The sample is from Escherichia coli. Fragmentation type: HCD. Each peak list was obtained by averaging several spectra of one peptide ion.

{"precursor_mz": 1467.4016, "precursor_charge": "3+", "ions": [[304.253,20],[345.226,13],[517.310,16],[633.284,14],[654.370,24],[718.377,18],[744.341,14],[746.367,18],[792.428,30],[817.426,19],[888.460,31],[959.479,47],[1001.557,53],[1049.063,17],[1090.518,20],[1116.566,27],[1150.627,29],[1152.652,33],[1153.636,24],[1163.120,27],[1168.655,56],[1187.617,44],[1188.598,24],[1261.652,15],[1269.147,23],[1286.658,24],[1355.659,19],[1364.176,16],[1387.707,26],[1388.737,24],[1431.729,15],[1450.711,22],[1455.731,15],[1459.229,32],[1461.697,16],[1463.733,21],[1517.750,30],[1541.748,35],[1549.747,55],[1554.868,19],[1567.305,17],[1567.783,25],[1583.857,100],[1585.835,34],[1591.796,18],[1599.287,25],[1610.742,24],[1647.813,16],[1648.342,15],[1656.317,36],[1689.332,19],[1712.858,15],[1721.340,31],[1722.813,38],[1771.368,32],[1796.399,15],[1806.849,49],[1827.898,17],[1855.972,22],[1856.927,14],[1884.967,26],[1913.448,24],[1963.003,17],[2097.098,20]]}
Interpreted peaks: [(345.226, "y3"), (517.310, "y5"), (654.370, "y6"), (817.426, "y7"), (888.460, "y8"), (1001.557, "y9"), (1116.566, "y10"), (1187.617, "y11"), (1286.658, "y12"), (1387.707, "y13"), (1583.857, "y15"), (792.428, "y15^2"), (1884.967, "y18"), (1261.652, "y24^2"), (1463.733, "y28^2"), (1549.747, "y30^2"), (1599.287, "y31^2"), (1721.340, "y33^2"), (1827.898, "y35^2"), (633.284, "b6"), (746.367, "b7"), (959.479, "b9"), (1090.518, "b10"), (1431.729, "y28-CH4SO^2"), (1517.750, "y30-CH4SO^2"), (1567.305, "y31-CH4SO^2"), (1689.332, "y33-CH4SO^2"), (1712.858, "y33-NH3^2"), (718.377, "a7"), (1461.697, "p-NH3^3"), (1567.783, "y31-CH4SO^2 iso1")]
Suggested sequence: LFADEGLNVMLVGDSLGM[Oxidation]TVQGHDSTLPVTVADIAYHTAAVR - high
Mods: oxidation on M18; Calculated mass: 4399.1828 Da; Taxon: Escherichia coli; Residues the ladder does not order: L1-G6, N8-V9, G13-D14, S15-M18, T19-D24, S25-L27, P28-V29, T38-A39, A40-R42